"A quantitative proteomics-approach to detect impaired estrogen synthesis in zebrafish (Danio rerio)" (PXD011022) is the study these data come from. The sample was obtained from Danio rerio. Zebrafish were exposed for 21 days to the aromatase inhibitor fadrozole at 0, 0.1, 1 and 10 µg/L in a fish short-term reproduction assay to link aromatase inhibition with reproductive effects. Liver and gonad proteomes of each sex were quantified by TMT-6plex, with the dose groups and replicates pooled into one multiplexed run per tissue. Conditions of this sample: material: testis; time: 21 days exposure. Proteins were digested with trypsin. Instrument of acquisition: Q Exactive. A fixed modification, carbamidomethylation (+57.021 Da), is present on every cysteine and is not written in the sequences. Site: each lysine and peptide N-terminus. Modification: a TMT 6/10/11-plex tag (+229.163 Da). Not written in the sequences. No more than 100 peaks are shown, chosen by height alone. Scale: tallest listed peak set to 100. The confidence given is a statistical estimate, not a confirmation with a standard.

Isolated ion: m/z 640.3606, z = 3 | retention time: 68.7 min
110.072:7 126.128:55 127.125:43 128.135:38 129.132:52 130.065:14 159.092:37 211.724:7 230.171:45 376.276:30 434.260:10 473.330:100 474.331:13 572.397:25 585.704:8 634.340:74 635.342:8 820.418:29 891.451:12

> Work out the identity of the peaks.
376.276 (y1 +K), 473.330 (y2 +P), 572.397 (y3 +V), 434.260 (b2 +FG), 634.340 (b4 +AE), 820.418 (b5 +W), 891.451 (b6 +A), 159.092 (imm W), 230.171 (whole tag), 126.128 (reporter), 127.125 (reporter), 128.135 (reporter), 129.132 (reporter), 474.331 (y2 iso1), 635.342 (b4 iso1)

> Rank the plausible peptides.
  FGAEWAQNTIVPK (almost certain, 99%)